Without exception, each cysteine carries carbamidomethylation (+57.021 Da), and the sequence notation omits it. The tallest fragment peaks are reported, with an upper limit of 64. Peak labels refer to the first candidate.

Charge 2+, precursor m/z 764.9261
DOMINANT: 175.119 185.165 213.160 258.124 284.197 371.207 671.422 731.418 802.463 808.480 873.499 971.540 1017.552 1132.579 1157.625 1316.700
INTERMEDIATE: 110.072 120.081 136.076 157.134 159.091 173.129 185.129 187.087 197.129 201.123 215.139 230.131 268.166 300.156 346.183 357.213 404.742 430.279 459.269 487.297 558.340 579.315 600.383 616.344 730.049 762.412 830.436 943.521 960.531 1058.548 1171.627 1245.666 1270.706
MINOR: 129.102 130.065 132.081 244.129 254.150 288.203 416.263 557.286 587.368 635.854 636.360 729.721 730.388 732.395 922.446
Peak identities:
m/z 157.134: internal-IA-CO
m/z 175.119: y1
m/z 185.129: internal-IA
m/z 185.165: a2
m/z 213.160: b2
m/z 284.197: b3
m/z 288.203: y2
m/z 300.156: internal-ALD
m/z 416.263: y3
m/z 487.297: y4
m/z 600.383: y5
m/z 731.418: y6
m/z 802.463: y7
m/z 873.499: y8
m/z 960.531: y9
m/z 1017.552: y10
m/z 1132.579: y11
m/z 1245.666: y12
m/z 1316.700: y13
Rank 1: VIALDGSAAMLAQLR - confident, 99%
Modifications: none
Calculated monoisotopic mass: 1527.8443 Da
Precursor mass error: -4.3 ppm
Backbone bonds with an ion: 13 of 14
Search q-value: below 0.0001
Species: Frankia alni
Observed mass: 1527.838 Da

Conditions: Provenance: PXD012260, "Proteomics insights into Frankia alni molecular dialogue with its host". Species: Frankia alni ACN14a. Recorded for this sample: strain: ACN14a. Digest: trypsin. Which instrument? Q Exactive.